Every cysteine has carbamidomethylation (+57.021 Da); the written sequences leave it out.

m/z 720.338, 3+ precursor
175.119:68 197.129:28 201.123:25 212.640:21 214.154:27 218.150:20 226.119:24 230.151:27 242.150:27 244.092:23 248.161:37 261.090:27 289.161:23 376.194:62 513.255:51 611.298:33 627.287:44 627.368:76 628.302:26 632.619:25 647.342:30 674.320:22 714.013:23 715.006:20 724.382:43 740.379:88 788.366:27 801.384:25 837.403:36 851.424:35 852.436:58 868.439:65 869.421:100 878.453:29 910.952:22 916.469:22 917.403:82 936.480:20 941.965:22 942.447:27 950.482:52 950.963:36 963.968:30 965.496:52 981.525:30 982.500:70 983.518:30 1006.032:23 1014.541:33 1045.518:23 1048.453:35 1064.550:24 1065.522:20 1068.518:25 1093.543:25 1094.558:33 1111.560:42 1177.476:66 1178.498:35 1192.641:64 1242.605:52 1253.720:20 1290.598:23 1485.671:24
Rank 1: KMEGDLNEMEIQ(deam)LNHSNR - low, 60%; alternatively KMEGDLNEMEIQLNHSNR picked at isotope +1 - very low, 35%
Deamidation and a 13C precursor both add about 1 Da.
Neutral mass: 2157.992 Da
What each peak is (best match):
175.119: y1
289.161: y2
376.194: y3
513.255: y4
627.287: y5
740.379: y6
869.421: y7
982.500: y8
1111.560: y9
1242.605: y10
1485.671: y12
674.320: b6
788.366: b7
917.403: b8
1048.453: b9
1177.476: b10
851.424: y7-H2O
965.496: y8-NH3
1093.543: y9-H2O
244.092: internal NE
261.090: internal ME

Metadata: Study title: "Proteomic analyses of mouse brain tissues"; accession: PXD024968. The sample under study is from Mus musculus. Digest: trypsin. The fragmentation method was HCD, and the measurements were made on Q Exactive HF.